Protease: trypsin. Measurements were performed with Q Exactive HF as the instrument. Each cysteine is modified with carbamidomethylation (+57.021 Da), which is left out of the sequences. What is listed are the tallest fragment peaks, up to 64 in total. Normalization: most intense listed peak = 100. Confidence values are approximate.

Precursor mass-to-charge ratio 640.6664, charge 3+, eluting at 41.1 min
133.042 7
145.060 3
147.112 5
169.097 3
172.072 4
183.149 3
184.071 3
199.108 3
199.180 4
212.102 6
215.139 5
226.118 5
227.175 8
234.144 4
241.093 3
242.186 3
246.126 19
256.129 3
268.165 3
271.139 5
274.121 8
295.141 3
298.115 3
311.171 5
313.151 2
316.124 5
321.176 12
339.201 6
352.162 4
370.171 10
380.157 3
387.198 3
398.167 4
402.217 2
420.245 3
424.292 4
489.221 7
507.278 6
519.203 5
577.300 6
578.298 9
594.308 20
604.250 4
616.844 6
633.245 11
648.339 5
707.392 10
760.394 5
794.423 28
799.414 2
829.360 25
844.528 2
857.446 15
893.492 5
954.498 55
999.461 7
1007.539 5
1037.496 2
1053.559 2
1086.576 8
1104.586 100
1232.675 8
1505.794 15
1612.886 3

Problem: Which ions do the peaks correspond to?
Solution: y(1) = 147.112; y(2) = 234.144; y(3) = 321.176; y(4) = 420.245; y(5) = 507.278; y(6) = 594.308; y(7) = 707.392; y(8) = 794.423; y(9) = 893.492; y(10) = 1007.539; y(11) = 1104.586; y(12) = 1232.675; y(12)++ = 616.844; y(14) = 1505.794; b(2) = 145.060; b(4) = 316.124; y(11)-H2O = 1086.576; b(3)-H2O = 241.093; b(4)-H2O = 298.115; b(5)-NH3 = 398.167; internal NG = 172.072; internal PN = 212.102; internal IK = 242.186; internal CI-CO = 246.126; internal NGV = 271.139; internal CI = 274.121; internal PNV = 311.171; internal CIK = 402.217; imm C(cam) = 133.042

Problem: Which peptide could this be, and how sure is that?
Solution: GSNGVCIKPNVSLSSVSSK, probability 99%
Probably co-isolated: ILVPPSAASAPTR/2 at m/z 640.37, with b(2) = 227.175; y(8) = 760.394; y(9) = 857.446; y(10) = 954.498; y(11) = 1053.559